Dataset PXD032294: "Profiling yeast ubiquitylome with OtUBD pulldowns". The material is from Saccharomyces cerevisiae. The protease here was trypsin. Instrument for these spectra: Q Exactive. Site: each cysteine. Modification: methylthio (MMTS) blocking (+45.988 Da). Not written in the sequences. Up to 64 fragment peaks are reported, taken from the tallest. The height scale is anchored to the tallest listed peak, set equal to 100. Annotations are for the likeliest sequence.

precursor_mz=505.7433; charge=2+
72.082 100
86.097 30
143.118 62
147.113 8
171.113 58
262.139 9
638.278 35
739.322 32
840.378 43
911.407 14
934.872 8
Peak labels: 147.113 = y1 +K | 262.139 = y2 +D | 638.278 = y5 +GEW(+3.99) | 739.322 = y6 +T | 840.378 = y7 +T | 911.407 = y8 +A | 171.113 = b2 +VA | 143.118 = a2 | 72.082 = imm V
Rank 1: VATTGEW(+3.99)DK
Estimated confidence: 85%
PTMs: oxidation to kynurenine on W7
Error: +0.4 ppm
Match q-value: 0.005
Protein match: Pyruvate decarboxylase isozyme 1 (PDC1, P06169)
Stretches of unproven order: G5-W7